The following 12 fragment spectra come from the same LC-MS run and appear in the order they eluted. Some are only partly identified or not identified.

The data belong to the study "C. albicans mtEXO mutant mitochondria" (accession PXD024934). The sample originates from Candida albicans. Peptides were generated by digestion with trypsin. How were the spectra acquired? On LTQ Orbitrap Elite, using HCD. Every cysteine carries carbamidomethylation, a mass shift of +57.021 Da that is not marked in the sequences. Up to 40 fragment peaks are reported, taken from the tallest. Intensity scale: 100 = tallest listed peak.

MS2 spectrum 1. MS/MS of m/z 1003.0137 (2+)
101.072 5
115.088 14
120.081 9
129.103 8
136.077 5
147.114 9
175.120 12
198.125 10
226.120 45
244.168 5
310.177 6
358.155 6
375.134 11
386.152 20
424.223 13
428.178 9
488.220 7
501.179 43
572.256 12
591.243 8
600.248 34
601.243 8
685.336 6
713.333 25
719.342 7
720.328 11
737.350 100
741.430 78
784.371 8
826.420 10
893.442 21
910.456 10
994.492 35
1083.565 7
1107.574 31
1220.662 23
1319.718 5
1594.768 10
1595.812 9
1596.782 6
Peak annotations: 101.072 is immonium Q, 129.103 is y1-H2O, 136.077 is immonium Y, 147.114 is y1, 198.125 is int. PQ-CO, 226.120 is int. PQ, 310.177 is y2, 375.134 is int. CDV, 386.152 is int. PQC, 424.223 is y3, 428.178 is int. PSEN, 488.220 is int. CDVI, 501.179 is int. PQCD, 591.243 is int. PSENY, 600.248 is int. PQCDV, 713.333 is int. PQCDVI, 719.342 is y6-H2O, 720.328 is y6-NH3, 737.350 is y6, 784.371 is b7, 893.442 is y8, 910.456 is y16(2+), 994.492 is y9, 1107.574 is y10, 1220.662 is y11, 1319.718 is y12, 1594.768 is y14
Assignment: LAPQCDVIITGVPSENYK via the M+1 peak
Posterior probability: 99%

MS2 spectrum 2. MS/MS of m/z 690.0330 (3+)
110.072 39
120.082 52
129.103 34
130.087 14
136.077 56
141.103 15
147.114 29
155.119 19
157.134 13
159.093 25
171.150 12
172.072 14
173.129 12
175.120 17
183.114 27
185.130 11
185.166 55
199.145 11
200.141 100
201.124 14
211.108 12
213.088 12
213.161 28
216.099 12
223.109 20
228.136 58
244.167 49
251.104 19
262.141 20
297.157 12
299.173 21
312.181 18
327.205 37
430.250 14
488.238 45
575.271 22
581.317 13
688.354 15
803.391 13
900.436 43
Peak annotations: 129.103 is y1-H2O, 130.087 is y1-NH3, 147.114 is y1, 185.166 is a2, 213.161 is b2, 262.141 is y2, 299.173 is int. NIA, 327.205 is b3, 488.238 is y4, 575.271 is y5, 688.354 is y6, 803.391 is y7, 900.436 is y8
Assignment: VINIALNSLNNPDLSPEDK via the M+2 peak
Posterior probability: 55%
Alternative assignments: VINIALN[Deamidated]SLNNPDLSPEDK via the M+1 peak (20%); VINIALNSLN[Deamidated]NPDLSPEDK via the M+1 peak (15%); VINIALNSLNN[Deamidated]PDLSPEDK via the M+1 peak (10%)

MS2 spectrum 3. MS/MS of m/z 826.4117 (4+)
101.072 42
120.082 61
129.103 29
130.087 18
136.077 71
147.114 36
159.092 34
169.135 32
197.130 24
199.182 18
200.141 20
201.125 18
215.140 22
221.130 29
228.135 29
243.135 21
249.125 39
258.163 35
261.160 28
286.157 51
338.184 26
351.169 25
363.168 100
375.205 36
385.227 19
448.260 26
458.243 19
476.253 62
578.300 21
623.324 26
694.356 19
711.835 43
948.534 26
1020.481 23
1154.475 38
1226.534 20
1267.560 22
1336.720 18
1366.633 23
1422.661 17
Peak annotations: 101.072 is immonium Q, 129.103 is y1-H2O, 130.087 is y1-NH3, 136.077 is immonium Y, 147.114 is y1, 201.125 is b2, 623.324 is b12-H2O(2+), 948.534 is b9, 1020.481 is y9
Assignment: VTLQLAHGQPSMIQLEQDYQANDCSINVK via the M+2 peak
Posterior probability: 60%

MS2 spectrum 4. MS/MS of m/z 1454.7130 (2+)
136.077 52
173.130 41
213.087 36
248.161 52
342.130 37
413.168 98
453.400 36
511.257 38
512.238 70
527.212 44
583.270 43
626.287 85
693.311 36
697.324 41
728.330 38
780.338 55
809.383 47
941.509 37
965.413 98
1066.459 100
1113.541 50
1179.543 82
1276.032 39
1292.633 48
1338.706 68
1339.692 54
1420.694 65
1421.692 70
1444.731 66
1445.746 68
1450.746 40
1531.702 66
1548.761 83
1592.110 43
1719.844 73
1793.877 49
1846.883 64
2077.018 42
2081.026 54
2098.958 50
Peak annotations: 136.077 is immonium Y, 173.130 is a2, 213.087 is int. PD, 248.161 is y2, 342.130 is int. PDE, 413.168 is int. PDEA, 512.238 is int. PDEAV, 583.270 is int. PDEAVA, 693.311 is y6, 780.338 is y7, 809.383 is b8-NH3, 965.413 is y9, 1066.459 is y10, 1179.543 is y11, 1292.633 is y12, 1420.694 is y14, 1421.692 is y14 13C, 1531.702 is y15-NH3, 1548.761 is y15, 1846.883 is y19, 2081.026 is y21
Assignment: SINPDEAVAYGAAVQGAILTGQSTNDDTK via the M+2 peak
Posterior probability: 85%

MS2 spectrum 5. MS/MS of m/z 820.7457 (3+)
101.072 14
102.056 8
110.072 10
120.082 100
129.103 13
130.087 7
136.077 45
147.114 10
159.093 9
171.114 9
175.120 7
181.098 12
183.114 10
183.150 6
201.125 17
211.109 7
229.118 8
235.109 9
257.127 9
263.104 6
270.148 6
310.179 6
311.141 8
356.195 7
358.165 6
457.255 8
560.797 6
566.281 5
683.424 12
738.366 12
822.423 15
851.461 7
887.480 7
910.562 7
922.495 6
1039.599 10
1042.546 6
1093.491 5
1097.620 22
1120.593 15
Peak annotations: 120.082 is immonium F, 129.103 is y1-H2O, 130.087 is y1-NH3, 147.114 is y1, 171.114 is b2, 270.148 is int. PTA, 560.797 is y12(2+), 566.281 is y6, 738.366 is y8, 851.461 is y9, 922.495 is y10, 1093.491 is b11, 1120.593 is y12
Assignment: LGFAGNDSPSFVFPTAIATSSASSK via the M+1 peak
Posterior probability: 90%

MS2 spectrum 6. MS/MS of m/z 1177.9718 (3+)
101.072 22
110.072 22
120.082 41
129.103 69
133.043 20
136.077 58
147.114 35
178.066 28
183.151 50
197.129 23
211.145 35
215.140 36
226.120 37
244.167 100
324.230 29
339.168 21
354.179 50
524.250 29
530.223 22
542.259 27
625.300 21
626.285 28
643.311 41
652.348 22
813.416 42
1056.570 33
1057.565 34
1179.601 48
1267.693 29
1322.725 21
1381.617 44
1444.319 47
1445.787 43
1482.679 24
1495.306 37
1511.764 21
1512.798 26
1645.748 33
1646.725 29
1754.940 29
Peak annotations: 101.072 is immonium Q, 120.082 is immonium F, 129.103 is y1-H2O, 147.114 is y1, 215.140 is a2, 244.167 is y2, 339.168 is b3-H2O, 354.179 is int. PQQ, 524.250 is b5-H2O, 542.259 is b5, 625.300 is b6-H2O, 626.285 is b6-NH3, 643.311 is b6, 652.348 is int. PFFFL, 1056.570 is y10, 1057.565 is y10 13C, 1267.693 is y23(2+), 1322.725 is y24-H2O(2+), 1444.319 is y26(2+), 1754.940 is y17
Assignment: ELNNATPQQPFFFLKPSSSVLKPDSGPFLVPK via the M+2 peak
Posterior probability: 60%

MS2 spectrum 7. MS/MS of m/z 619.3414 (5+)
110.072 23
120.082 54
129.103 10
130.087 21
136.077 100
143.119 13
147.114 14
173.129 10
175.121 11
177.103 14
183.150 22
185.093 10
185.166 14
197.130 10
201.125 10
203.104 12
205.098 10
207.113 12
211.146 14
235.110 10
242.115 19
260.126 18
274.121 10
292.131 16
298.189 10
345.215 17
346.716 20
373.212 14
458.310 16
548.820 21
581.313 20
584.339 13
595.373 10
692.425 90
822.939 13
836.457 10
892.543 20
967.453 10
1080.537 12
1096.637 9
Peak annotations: 110.072 is immonium H, 120.082 is immonium F, 136.077 is immonium Y, 173.129 is int. VT-CO, 175.121 is y1, 177.103 is int. GF-CO, 183.150 is int. PI-CO, 185.093 is b2-H2O, 197.130 is int. VP, 201.125 is int. VT, 203.104 is b2, 205.098 is int. GF, 207.113 is int. YA-CO, 211.146 is int. PI, 235.110 is int. YA, 242.115 is b3-H2O, 260.126 is b3, 292.131 is int. YAG, 298.189 is y5(2+), 345.215 is a4, 346.716 is y6(2+), 373.212 is b4, 458.310 is y4, 548.820 is y10(2+), 584.339 is y11(2+), 595.373 is y5, 692.425 is y6, 892.543 is y8, 1096.637 is y10
Assignment: TTGIVLDSGDGVTHVVPIYAGFSLPHGILR via the M+1 peak
Posterior probability: 90%

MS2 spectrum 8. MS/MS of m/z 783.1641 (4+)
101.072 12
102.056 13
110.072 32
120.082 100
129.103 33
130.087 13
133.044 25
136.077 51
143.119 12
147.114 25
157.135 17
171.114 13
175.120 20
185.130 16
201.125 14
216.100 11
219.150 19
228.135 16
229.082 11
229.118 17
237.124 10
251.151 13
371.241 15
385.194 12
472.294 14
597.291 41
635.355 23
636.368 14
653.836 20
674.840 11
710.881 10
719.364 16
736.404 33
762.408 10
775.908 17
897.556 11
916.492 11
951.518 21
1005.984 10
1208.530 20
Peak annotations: 102.056 is immonium E, 110.072 is immonium H, 120.082 is immonium F, 136.077 is immonium Y, 143.119 is int. LG-CO, 171.114 is int. LG, 175.120 is y1, 201.125 is int. TV, 216.100 is int. NT, 219.150 is a2, 228.135 is y4-NH3(2+), 229.118 is int. VE, 371.241 is y3, 472.294 is y4, 635.355 is y5, 736.404 is y6
Assignment: VFNTVEIKPEMVGHYLGEFSITYTPVR via the M+3 peak
Posterior probability: 60%

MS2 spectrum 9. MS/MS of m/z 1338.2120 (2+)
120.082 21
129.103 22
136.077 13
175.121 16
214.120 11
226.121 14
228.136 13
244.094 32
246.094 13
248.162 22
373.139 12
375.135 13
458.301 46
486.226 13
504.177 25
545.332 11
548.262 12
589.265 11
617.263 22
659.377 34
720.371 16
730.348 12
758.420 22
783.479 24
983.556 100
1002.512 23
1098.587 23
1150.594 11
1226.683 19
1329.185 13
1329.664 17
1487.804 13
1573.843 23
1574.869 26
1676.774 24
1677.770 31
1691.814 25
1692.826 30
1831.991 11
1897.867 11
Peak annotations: 120.082 is immonium F, 129.103 is y1-H2O, 214.120 is int. VGG, 226.121 is int. PQ, 228.136 is int. IN, 244.094 is int. NE, 246.094 is b2, 248.162 is y2, 373.139 is int. NEE, 375.135 is b3, 458.301 is y4, 486.226 is int. NEEL, 504.177 is b4, 545.332 is y5, 589.265 is a5, 617.263 is b5, 659.377 is y7, 730.348 is b6, 983.556 is y10, 1098.587 is y11, 1226.683 is y12, 1329.185 is prec-NH3(2+)
Assignment: MNEELINSAVSFLKDPQVGGSPLTK via the M+1 peak
Posterior probability: 80%
Alternative assignments: MNEELIN[Deamidated]SAVSFLKDPQVGGSPLTK (10%)

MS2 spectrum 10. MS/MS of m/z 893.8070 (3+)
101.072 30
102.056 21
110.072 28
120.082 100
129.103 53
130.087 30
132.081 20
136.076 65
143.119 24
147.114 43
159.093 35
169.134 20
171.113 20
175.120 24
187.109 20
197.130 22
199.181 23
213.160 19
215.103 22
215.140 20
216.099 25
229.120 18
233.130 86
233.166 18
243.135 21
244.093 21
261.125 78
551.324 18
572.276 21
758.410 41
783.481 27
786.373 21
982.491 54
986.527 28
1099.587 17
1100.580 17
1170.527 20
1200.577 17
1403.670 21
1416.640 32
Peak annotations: 101.072 is immonium Q, 102.056 is a1, 129.103 is y1-H2O, 130.087 is y1-NH3, 147.114 is y1, 758.410 is y7, 986.527 is y9, 1099.587 is y10, 1170.527 is b11
Assignment: EAGAEQVQIDEPVLVLDLPEAVQSK via the M+2 peak
Posterior probability: 60%

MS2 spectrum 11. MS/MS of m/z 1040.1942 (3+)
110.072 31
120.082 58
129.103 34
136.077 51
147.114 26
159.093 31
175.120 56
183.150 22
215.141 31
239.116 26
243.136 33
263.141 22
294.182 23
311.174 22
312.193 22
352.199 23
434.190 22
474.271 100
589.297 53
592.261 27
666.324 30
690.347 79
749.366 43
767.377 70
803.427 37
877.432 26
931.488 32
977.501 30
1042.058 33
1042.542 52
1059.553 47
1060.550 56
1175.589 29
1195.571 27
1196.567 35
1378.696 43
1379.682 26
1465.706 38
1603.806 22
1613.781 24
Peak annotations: 110.072 is immonium H, 120.082 is immonium F, 136.077 is immonium Y, 175.120 is y1, 215.141 is int. LT, 239.116 is b2, 243.136 is int. IE, 263.141 is int. YV, 294.182 is int. TPL-H2O, 312.193 is int. TPL, 352.199 is b3, 474.271 is y4, 589.297 is y5, 666.324 is b6, 690.347 is y6, 749.366 is b7-H2O, 767.377 is b7, 803.427 is y7, 931.488 is y8, 977.501 is b9, 1042.542 is y9-NH3, 1059.553 is y9, 1060.550 is b10-H2O, 1378.696 is y12, 1465.706 is y13
Assignment: THLQDATPLTLGQEFSGYVQQLTN[Deamidated]GIER via the M+1 peak
Posterior probability: 90%

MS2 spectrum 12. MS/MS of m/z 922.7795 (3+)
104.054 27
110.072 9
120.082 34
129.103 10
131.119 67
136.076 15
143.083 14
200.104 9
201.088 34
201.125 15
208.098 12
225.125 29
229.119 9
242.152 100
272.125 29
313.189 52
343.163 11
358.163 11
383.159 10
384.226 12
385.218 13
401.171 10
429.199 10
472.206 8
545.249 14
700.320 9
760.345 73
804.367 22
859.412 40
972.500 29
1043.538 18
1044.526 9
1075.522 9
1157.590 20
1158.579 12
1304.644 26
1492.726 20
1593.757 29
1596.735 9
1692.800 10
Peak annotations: 104.054 is immonium M, 110.072 is immonium H, 120.082 is immonium F, 129.103 is y1-H2O, 143.083 is int. AA, 200.104 is int. QA, 201.088 is int. AE, 201.125 is int. VT, 225.125 is b2-NH3, 229.119 is int. LD, 242.152 is b2, 272.125 is int. AAE, 313.189 is b3, 343.163 is int. AAEA, 358.163 is int. ELD, 384.226 is b4, 385.218 is y3, 401.171 is int. AEAE, 429.199 is int. AELD, 545.249 is y4, 760.345 is y6, 859.412 is y7, 972.500 is y8, 1043.538 is y9, 1157.590 is y10, 1304.644 is y11, 1492.726 is y13, 1593.757 is y14, 1692.800 is y15
Assignment: LQAAEAELDMVTGMFNALVSQCHTK via the M+2 peak
Posterior probability: 99%